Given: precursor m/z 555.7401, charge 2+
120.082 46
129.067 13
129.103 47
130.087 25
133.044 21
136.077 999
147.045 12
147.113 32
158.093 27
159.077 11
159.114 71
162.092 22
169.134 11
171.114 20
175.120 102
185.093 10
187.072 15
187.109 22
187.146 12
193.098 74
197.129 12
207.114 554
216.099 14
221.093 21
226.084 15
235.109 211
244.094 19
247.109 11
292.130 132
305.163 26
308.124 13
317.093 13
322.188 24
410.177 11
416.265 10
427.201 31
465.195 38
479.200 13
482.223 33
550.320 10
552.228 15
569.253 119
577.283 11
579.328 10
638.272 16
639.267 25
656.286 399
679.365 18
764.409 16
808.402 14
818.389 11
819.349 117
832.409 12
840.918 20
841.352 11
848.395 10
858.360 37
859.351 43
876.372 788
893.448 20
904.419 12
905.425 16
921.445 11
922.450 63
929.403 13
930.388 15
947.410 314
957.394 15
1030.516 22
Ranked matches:
1. YAGYSSC[Carbamidomethyl]FR (almost certain)
Modified residues: carbamidomethylation on C7 | Molecular formula: C49H67N13O15S | Monoisotopic mass: 1109.4600 Da | Bonds covered: 8 of 8 | Observed mass: 1109.466 Da
Marked peaks: 120.082 = immonium F; 129.067 = int. AG; 133.044 = immonium C(cam); 136.077 = immonium Y; 158.093 = y(1)-17; 175.120 = y(1); 193.098 = int. GY-28; 207.114 = a(2); 221.093 = int. GY; 235.109 = b(2); 292.130 = b(3); 305.163 = y(2)-17; 308.124 = int. GYS; 322.188 = y(2); 410.177 = y(6)(2+); 465.195 = y(3)-17; 482.223 = y(3); 552.228 = y(4)-17; 569.253 = y(4); 638.272 = y(5)-18; 656.286 = y(5); 819.349 = y(6); 858.360 = y(7)-18; 859.351 = y(7)-17; 876.372 = y(7); 929.403 = y(8)-18; 930.388 = y(8)-17; 947.410 = y(8)

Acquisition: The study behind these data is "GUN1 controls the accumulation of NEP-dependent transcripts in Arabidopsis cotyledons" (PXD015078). This sample is of Arabidopsis thaliana origin. Soluble protein extracts from 6-day-old seedlings grown on plates with or without the plastid translation inhibitor lincomycin were analysed by DDA proteomics to find chloroplast transit peptide fragments. Wild type and gun1 mutants were compared; the runs here are wild type (Col-0) only. Sample conditions: strain: Col-0; genotype: wild type; material: seedlings (cotyledons); treatment: lincomycin; time: 6 days after sowing; extract: soluble protein fraction. Protease used: trypsin. The mass spectrometer was Q Exactive.